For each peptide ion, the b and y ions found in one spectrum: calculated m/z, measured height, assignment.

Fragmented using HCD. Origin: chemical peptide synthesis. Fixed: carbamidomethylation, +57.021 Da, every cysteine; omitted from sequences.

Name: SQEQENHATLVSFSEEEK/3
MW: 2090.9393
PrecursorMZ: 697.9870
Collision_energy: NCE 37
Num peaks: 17
147.113 37 y1
216.098 100 b2
276.155 39 y2
345.140 18 b3
405.198 26 y3
534.241 20 y4
621.273 68 y5
768.341 31 y6
853.344 7 b7
855.373 98 y7
924.381 9 b8
954.441 36 y8
1025.428 11 b9
1067.526 19 y9
1138.512 7 b10
1168.573 27 y10
1239.610 21 y11

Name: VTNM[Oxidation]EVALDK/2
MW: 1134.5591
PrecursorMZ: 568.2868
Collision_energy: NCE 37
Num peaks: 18
147.113 48 y1
201.123 43 b2
262.140 97 y2
315.166 8 b3
375.224 51 y3
411.207 7 y7^2
446.261 100 y4
462.202 11 b4
468.229 7 y8^2
518.753 3 y9^2
545.329 52 y5
591.244 6 b5
674.372 32 y6
690.313 1 b6
761.350 1 b7
821.407 16 y7
935.450 13 y8
1036.498 8 y9

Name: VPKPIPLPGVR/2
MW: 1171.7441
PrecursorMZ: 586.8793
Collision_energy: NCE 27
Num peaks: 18
175.119 2 y1
197.128 16 b2
319.703 1 y6^2
325.223 32 b3
422.276 1 b4
424.771 4 y8^2
428.262 2 y4
488.819 61 y9^2
535.360 9 b5
537.345 33 y10^2
541.346 1 y5
638.398 25 y6
745.497 1 b7
751.482 4 y7
848.535 100 y8
976.630 12 y9
998.640 1 b10
1073.683 1 y10

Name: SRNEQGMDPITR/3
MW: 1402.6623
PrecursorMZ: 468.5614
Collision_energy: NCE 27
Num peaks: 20
175.119 8 y1
243.655 39 y4^2
244.117 2 b4^2
276.167 8 y2
301.169 8 y5^2
308.146 2 b5^2
336.657 7 b6^2
358.183 2 b3
389.251 10 y3
459.229 7 y8^2
486.303 100 y4
487.226 12 b4
601.330 44 y5
615.283 17 b11^2
615.284 17 b5
672.306 41 b6
732.371 5 y6
789.392 19 y7
803.346 10 b7
918.373 16 b8

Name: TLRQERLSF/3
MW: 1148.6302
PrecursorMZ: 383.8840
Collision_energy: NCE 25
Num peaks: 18
166.086 25 y1
186.124 1 b3^2
215.139 3 b2
250.153 1 b4^2
253.118 7 y2
314.674 1 b5^2
366.202 1 y3
371.240 1 b3
392.725 20 b6^2
449.267 11 b7^2
468.257 78 y7^2
492.783 82 b8^2
499.299 1 b4
522.303 4 y4
524.799 100 y8^2
628.341 1 b5
651.346 3 y5
779.405 2 y6

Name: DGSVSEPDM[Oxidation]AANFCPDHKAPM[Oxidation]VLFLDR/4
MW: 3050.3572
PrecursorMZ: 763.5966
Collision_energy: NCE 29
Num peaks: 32
173.056 8 b2
175.119 14 y1
260.088 35 b3
290.146 1 y2
359.156 6 b4
403.230 2 y3
446.188 4 b5
503.773 7 y8^2
518.941 2 y13^3
539.292 2 y9^2
550.298 5 y4
572.285 2 y14^3
575.231 4 b6
603.339 3 y10^2
671.869 16 y11^2
683.001 2 y17^3
706.680 2 y18^3
729.382 1 y12^2
755.692 2 y19^3
762.451 3 y6
777.909 17 y13^2
794.034 4 y20^3
826.385 100 y21^3
898.410 10 y23^3
931.458 8 y15^2
988.479 8 y16^2
1006.539 10 y8
1023.998 9 y17^2
1059.517 7 y18^2
1077.576 6 y9
1205.671 2 y10
1239.074 6 y21^2

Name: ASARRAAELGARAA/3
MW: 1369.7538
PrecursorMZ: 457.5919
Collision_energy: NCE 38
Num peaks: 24
159.076 13 b2
161.092 15 y2
271.662 20 b5^2
279.672 4 y6^2
307.180 5 b6^2
317.193 5 y3
342.699 3 b7^2
386.215 7 b4
388.230 10 y4
407.220 29 b8^2
445.252 100 y5
463.762 5 b9^2
492.273 37 b10^2
493.281 13 y10^2
527.791 28 b11^2
542.316 2 b5
558.336 56 y6
571.331 4 y11^2
613.353 2 b6
650.366 3 y13^2
687.378 22 y7
758.416 15 y8
829.453 10 y9
1054.575 2 b11

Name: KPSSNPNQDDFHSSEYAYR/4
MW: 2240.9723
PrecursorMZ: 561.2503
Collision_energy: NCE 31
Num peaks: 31
157.097 2 b3^2
175.119 11 y1
205.113 2 y3^2
226.155 10 b2
257.635 1 b5^2
286.645 3 y4^2
306.161 2 b6^2
313.187 3 b3
338.182 16 y2
363.182 7 b7^2
400.219 10 b4
409.219 29 y3
427.212 5 b8^2
506.728 26 y8^2
514.262 100 b5
542.239 2 b10^2
572.283 29 y4
576.913 22 y14^3
580.262 26 y9^2
611.315 2 b6
637.775 20 y10^2
695.289 37 y11^2
701.325 10 y5
705.300 3 y18^3
725.358 12 b7
759.318 20 y12^2
788.357 23 y6
816.340 14 y13^2
864.866 2 y14^2
875.389 48 y7
1012.448 12 y8